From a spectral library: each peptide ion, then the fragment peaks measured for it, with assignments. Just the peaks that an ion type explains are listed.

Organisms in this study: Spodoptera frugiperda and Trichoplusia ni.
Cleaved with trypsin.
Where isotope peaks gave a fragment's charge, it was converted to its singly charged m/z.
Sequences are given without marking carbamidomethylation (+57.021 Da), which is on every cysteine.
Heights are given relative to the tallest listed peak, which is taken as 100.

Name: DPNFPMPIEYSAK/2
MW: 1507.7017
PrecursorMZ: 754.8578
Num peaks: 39
120.081 44 imm F
129.103 19 y1-H2O
130.086 12 y1-NH3
136.076 17 imm Y
147.113 21 y1
183.149 22 PI-CO internal
185.092 32 a2
195.076 11 b2-H2O
201.105 15 PM-CO internal
201.123 7 y2-NH3
211.144 17 PI internal
212.103 40 PN internal
213.087 51 b2
217.133 17 FP-CO internal
218.151 6 y2
229.100 18 PM internal
245.129 12 FP internal
305.182 16 y3
309.119 15 b3-H2O
310.102 11 b3-NH3
327.130 79 b3
340.187 45 PIE internal
359.171 14 PNF internal
439.241 7 PMPI internal
446.204 26 a4
457.173 8 b4-NH3
468.246 32 y4
474.198 18 b4
503.251 19 PIEY internal
568.281 11 PMPIE internal
579.277 6 y5-H2O
590.283 8 PIEYS internal
597.288 26 y5
789.410 7 y7-H2O
807.425 100 y7
938.465 15 y8
1017.508 6 y9-H2O
1035.518 90 y9
1182.586 10 y10
Certainty: very high

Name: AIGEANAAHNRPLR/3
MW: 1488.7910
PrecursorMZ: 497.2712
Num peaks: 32
110.072 4 imm H
112.087 1 imm R-NH3
157.108 1 y1-H2O
157.134 57 a2
158.093 1 y1-NH3
159.077 2 GE-CO internal
175.119 10 y1
185.129 10 b2
186.087 2 AN internal
187.072 6 GE internal
242.150 2 b3
257.124 1 ANA internal
258.108 2 GEA internal
385.256 6 y3
638.374 3 y5-NH3
644.338 2 y12-H2O^2+
655.399 1 y5
775.433 7 y6-NH3
792.459 3 y6
846.469 4 y7-NH3
863.498 4 y7
917.507 3 y8-NH3
934.534 5 y8
1031.550 4 y9-NH3
1048.576 7 y9
1102.588 6 y10-NH3
1119.614 28 y10
1230.642 2 y11-H2O
1248.656 7 y11
1288.653 15 y12-NH3
1305.677 100 y12
1418.760 2 y13
Certainty: very high

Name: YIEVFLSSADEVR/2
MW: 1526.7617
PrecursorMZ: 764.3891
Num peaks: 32
120.081 27 imm F
136.076 71 imm Y
158.092 4 y1-NH3
173.128 3 LS-CO internal
175.119 32 y1
183.113 8 LS-H2O internal
201.123 32 LS internal
215.139 4 IE-CO internal
219.149 6 VF-CO internal
229.118 19 EV internal
233.164 6 FL-CO internal
243.133 10 IE internal
247.144 5 VF internal
249.160 100 a2
261.159 4 FL internal
274.187 21 y2
277.154 52 b2
342.203 6 IEV internal
358.176 3 EVF-H2O internal
376.187 8 EVF internal
403.230 20 y3
406.197 34 b3
477.270 5 a4
505.266 5 b4
518.256 9 y4
676.323 17 y6
876.440 39 y8
1005.493 4 y9-H2O
1023.509 63 y9
1122.577 25 y10
1233.599 5 y11-H2O
1251.620 37 y11
Certainty: very high